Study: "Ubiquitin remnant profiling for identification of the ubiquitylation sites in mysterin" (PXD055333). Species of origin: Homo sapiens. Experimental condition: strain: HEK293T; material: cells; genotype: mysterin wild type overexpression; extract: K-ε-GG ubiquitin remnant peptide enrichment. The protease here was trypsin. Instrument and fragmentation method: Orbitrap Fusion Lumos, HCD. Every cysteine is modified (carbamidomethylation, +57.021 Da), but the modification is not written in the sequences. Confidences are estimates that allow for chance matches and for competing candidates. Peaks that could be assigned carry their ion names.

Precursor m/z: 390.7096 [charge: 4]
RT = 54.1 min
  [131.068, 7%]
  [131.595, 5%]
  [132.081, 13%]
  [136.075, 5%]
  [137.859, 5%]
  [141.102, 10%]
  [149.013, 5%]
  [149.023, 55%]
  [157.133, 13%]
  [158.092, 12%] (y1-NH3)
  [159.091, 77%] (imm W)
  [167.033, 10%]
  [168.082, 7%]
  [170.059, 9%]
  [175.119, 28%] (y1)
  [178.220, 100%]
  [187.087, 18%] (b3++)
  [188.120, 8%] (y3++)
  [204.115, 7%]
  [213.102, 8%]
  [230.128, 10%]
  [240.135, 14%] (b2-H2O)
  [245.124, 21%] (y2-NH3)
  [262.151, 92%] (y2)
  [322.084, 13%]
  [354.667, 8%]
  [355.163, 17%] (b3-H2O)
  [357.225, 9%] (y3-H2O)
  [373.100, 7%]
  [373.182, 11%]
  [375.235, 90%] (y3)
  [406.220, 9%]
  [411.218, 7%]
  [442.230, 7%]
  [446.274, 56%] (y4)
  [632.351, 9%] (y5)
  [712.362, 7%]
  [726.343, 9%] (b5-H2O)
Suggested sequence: EKDEK[GG]IAWALSR
ID confidence: 85%
Could also be: EK[GG]DEKIAWALSR (15%)
PTMs: a diglycine remnant of ubiquitin on K5
Molecular formula: C68H110N20O22
Precursor mass error: -0.7 ppm
Intensity explained: 58%
Species: Homo sapiens
Observed mass: 1558.809 Da
Order taken from the database: E1-D3, E4-A7